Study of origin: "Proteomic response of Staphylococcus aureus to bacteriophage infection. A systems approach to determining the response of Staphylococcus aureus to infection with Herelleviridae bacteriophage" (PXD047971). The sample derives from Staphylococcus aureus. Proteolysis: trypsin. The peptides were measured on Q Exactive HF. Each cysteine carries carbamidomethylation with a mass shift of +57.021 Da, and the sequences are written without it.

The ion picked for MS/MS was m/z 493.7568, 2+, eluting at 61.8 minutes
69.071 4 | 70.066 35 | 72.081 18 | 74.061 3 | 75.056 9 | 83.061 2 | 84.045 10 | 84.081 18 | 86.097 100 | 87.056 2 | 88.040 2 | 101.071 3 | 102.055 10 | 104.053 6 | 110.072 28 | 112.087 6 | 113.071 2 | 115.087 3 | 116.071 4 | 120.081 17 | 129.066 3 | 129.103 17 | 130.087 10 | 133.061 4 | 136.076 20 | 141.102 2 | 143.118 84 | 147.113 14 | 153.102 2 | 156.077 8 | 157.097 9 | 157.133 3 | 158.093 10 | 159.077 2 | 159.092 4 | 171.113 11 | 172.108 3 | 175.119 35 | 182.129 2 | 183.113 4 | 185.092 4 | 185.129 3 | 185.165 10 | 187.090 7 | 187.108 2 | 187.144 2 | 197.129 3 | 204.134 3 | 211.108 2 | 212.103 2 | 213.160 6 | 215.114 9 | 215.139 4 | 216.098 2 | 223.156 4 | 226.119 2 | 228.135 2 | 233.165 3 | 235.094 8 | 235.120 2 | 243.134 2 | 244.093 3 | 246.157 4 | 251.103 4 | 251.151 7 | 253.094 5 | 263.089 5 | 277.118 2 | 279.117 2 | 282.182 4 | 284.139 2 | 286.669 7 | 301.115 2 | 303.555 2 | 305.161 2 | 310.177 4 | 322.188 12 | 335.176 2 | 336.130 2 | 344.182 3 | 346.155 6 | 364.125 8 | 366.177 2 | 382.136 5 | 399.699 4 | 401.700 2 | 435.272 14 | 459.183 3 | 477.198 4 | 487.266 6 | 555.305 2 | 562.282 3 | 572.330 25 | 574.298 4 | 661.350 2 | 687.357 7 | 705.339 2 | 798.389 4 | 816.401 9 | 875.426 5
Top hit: GIEDHLFR
Certainty: confident, 99%
Modified residues: none
Calculated monoisotopic mass: 985.4981 Da
Error: +0.9 ppm
Bond coverage: 6 of 7
From protein: Sensor protein VraS (vraS, Q7A2Q0)
Protein positions: 248-255
Species: Staphylococcus aureus
Neutral mass: 985.499 Da
Peak identities: y1 175.119, y2 322.188, y3 435.272, y4 572.330, y4++ 286.669, y5 687.357, y5++ 344.182, y6 816.401, b2 171.113, y1-NH3 158.093, y2-NH3 305.161, y4-NH3 555.305, y5-H2O++ 335.176, y6-H2O 798.389, y6-H2O++ 399.699, b2-H2O 153.102, a2 143.118, int IE-CO 215.139, int HL-CO 223.156, int IE 243.134, int HL 251.151, int DH 253.094, int EDH-H2O 364.125, int DHL 366.177, int EDH 382.136, imm E-H2O 84.045, imm L/I 86.097, imm D 88.040, imm E 102.055, imm H 110.072, imm R-NH3 112.087, imm F 120.081